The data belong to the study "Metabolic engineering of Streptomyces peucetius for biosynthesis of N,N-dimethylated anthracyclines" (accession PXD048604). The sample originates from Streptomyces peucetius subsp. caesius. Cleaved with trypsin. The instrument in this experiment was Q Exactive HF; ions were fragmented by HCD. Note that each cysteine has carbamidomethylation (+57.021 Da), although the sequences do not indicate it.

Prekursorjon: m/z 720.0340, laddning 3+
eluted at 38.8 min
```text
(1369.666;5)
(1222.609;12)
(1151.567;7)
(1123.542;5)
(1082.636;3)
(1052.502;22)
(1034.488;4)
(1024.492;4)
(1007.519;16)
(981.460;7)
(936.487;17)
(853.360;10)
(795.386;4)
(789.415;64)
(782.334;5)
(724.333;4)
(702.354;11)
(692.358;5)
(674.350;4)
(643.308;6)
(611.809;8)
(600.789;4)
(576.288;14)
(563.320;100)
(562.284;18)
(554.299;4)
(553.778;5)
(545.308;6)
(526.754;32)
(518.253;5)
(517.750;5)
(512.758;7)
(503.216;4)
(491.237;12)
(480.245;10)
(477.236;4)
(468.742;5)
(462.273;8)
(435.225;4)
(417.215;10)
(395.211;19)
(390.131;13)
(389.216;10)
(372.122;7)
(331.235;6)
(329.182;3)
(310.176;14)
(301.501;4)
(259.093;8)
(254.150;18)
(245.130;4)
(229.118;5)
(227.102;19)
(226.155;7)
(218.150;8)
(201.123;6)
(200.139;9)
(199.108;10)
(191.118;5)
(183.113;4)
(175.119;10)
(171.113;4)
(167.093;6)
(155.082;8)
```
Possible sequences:
* AKELTHDGEAVAFPEPGVYK [0.99]
Modifications: none | Molecular formula: C98H148N24O31 | Calculated mass: 2157.0742 Da | Cleavages seen: 10 of 19 | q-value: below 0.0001 | Residues the ladder does not order: A1-K2, L4-E9, P16-V18, Y19-K20
Marked peaks: 310.176 -> y(2) +YK | 563.320 -> y(5) +PGV | 692.358 -> y(6) +E | 789.415 -> y(7) +P | 395.211 -> y(7)²⁺ | 936.487 -> y(8) +F | 468.742 -> y(8)²⁺ | 1007.519 -> y(9) +A | 200.139 -> b(2) +AK | 329.182 -> b(3) +E | 981.460 -> b(9) | 491.237 -> b(9)²⁺ | 1052.502 -> b(10) +A | 526.754 -> b(10)²⁺ | 1151.567 -> b(11) +V | 576.288 -> b(11)²⁺ | 1222.609 -> b(12) +A | 611.809 -> b(12)²⁺ | 1369.666 -> b(13) +F | 674.350 -> y(6)-H2O | 183.113 -> b(2)-NH3 | 1034.488 -> b(10)-H2O | 517.750 -> b(10)-H2O²⁺ | 155.082 -> int PG | 171.113 -> int AV | 199.108 -> int PE-CO | 227.102 -> int PE | 245.130 -> int FP | 254.150 -> int PGV | 389.216 -> int AVAF | 417.215 -> int PGVY | 480.245 -> int PEPGV | 643.308 -> int PEPGVY | 518.253 -> b(10)-H2O²⁺ iso1